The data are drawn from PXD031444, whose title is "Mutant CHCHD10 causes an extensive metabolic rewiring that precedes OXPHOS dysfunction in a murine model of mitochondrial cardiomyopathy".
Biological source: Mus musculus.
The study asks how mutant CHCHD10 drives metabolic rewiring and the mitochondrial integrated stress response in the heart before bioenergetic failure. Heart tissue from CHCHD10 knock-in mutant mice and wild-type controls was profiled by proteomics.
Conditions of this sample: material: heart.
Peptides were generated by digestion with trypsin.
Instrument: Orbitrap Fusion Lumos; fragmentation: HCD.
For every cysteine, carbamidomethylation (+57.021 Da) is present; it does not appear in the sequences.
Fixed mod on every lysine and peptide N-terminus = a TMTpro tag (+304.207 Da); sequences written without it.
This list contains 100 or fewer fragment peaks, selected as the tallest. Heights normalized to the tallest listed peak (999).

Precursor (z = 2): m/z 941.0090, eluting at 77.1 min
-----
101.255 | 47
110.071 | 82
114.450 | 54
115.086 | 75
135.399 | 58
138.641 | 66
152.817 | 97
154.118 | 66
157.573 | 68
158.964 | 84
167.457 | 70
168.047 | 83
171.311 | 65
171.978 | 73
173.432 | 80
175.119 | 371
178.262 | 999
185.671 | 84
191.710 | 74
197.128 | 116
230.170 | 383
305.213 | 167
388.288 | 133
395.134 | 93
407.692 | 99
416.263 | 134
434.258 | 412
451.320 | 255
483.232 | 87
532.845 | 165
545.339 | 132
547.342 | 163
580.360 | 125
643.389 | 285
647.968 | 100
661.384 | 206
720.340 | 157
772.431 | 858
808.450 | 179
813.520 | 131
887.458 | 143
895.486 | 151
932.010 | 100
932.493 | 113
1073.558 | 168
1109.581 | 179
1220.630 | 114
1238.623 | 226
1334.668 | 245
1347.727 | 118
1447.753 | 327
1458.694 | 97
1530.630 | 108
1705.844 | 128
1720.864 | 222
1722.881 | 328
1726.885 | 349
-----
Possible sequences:
1. ELNFSVDEINQIR (very strong)
Modifications: only the fixed ones
Chemical formula: C76[13C]7H134N20[15N]2O27
Mass error: +3.7 ppm
Protein: Ankyrin-3 (Ank3, G5E8K5)
Position in protein: 1499-1511
Taxon: Mus musculus
Fragment matches:
ion	m/z
y_1	175.119
cleaved tag	305.213
y_3	416.263
b_1	434.258
b_2	547.342
y_5	643.389
b_3	661.384
y_6	772.431
b_4	808.450
y_7	887.458
b_5	895.486
parent-H2O++	932.010
parent-NH3++	932.493
y_9	1073.558
b_7	1109.581
y_10	1220.630
b_8	1238.623
y_11	1334.668
y_12	1447.753